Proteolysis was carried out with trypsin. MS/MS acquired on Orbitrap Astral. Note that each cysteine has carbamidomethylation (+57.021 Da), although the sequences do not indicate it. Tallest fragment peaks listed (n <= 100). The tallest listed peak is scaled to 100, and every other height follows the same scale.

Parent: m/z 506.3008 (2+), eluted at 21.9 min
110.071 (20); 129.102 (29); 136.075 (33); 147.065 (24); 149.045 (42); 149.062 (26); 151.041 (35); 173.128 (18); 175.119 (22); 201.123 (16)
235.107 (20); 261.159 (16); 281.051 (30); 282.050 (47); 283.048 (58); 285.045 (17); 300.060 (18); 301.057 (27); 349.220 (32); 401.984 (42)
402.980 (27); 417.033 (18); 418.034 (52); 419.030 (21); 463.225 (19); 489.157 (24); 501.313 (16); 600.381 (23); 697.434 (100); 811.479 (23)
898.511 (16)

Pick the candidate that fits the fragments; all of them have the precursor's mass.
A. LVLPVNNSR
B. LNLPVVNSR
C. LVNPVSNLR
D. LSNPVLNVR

Answer: D

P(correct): 99%
Fragment ions:
173.128,a2
175.119,y1
201.123,b2
349.220,y6++
501.313,y4
600.381,y5
697.434,y6
811.479,y7
898.511,y8